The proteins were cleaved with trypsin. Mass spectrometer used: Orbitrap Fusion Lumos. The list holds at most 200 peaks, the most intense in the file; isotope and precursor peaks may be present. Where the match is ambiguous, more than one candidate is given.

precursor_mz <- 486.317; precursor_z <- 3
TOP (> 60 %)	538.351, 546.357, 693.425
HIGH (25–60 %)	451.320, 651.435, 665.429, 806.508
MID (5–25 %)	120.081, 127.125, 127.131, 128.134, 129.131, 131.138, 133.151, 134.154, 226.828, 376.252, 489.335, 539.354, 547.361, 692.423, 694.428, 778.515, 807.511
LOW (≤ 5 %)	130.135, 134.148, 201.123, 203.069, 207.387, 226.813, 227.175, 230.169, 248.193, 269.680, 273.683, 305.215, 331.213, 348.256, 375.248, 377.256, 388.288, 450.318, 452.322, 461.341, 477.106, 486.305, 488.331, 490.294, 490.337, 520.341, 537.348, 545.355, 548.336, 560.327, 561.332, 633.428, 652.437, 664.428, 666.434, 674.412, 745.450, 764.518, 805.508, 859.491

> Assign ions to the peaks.
451.320 (y1), 538.351 (y2), 269.680 (y2²⁺), 651.435 (y3), 764.518 (y4), 376.252 (b1), 489.335 (b2), 546.357 (b3), 693.425 (b4), 806.508 (b5), 520.341 (y2-H2O), 633.428 (y3-H2O), 348.256 (a1), 461.341 (a2), 665.429 (a4), 778.515 (a5), 201.123 (internal-LS), 227.175 (internal-LL), 120.081 (F immonium), 305.215 (tag ion), 127.125 (reporter ion), 127.131 (reporter ion), 128.134 (reporter ion), 129.131 (reporter ion), 130.135 (reporter ion), 131.138 (reporter ion), 133.151 (reporter ion), 134.148 (reporter ion), 134.154 (reporter ion), 377.256 (b1 M+1), 452.322 (y1 M+1), 490.337 (b2 M+1), 539.354 (y2 M+1), 547.361 (b3 M+1), 652.437 (y3 M+1), 666.434 (a4 M+1), 694.428 (b4 M+1), 807.511 (b5 M+1)

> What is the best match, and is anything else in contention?
[+304.2071]-AIGFLLSK[+304.2071], confident, 99%

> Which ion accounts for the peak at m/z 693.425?
It is b4 at m/z 693.425: the first 4 residues (AIGF), charge 1+.

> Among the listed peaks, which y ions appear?
y1, y2, y3 and y4.

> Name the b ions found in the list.
b1, b2, b3, b4 and b5.

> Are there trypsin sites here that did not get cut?
No missed cleavages.